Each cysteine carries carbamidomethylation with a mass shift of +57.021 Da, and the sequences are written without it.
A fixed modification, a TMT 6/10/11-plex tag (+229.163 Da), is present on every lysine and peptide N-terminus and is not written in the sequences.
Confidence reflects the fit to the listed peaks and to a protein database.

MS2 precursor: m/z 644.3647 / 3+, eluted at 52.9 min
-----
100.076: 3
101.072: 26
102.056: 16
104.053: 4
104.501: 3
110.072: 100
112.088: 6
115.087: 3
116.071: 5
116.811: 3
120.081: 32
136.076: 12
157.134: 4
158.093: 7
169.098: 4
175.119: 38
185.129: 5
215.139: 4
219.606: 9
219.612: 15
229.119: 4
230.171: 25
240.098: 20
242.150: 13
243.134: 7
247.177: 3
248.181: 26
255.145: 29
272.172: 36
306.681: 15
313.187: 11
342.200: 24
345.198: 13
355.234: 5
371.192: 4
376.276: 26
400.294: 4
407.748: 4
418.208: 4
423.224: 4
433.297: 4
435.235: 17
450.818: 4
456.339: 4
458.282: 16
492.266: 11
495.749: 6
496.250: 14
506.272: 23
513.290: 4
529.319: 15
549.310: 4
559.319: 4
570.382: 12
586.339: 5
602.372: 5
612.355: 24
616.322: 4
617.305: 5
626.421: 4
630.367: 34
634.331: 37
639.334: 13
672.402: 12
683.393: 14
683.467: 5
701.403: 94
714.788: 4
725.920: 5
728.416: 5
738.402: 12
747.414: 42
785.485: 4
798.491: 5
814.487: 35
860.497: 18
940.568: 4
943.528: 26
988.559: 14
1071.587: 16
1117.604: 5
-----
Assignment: DLATALEQLLQAYPR
ID confidence: almost certain, 99%
PTMs: only the fixed ones | Elemental formula: C84[13C]4H144N21[15N]O26 | Calculated mass: 1930.0727 Da | Error: -0.2 ppm | Matched intensity: 60% | From protein: BH3-interacting domain death agonist (BID, P55957) | Residues: 126-140
Explained peaks: 101.072 imm Q, 102.056 imm E, 112.088 imm R-NH3, 136.076 imm Y, 157.134 int(LA-CO), 158.093 y1-NH3, 175.119 y1, 185.129 int(LA), 215.139 int(LE-CO), 230.171 whole tag, 242.150 int(QL), 243.134 int(LE), 255.145 y2-NH3, 272.172 y2, 313.187 int(LQA), 345.198 b1, 355.234 int(QLL), 371.192 int(LEQ), 418.208 y3-NH3, 435.235 y3, 458.282 b2, 506.272 y4, 529.319 b3, 602.372 a4, 612.355 b4-H2O, 617.305 y5-NH3, 630.367 b4, 634.331 y5, 683.393 b5-H2O, 701.403 b5, 747.414 y6, 814.487 b6, 860.497 y7, 943.528 b7, 988.559 y8, 1071.587 b8, 1117.604 y9

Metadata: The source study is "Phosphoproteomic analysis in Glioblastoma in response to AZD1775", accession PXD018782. The biological material was derived from Homo sapiens. Enzymatic digestion was performed using trypsin. Fragmentation method: HCD.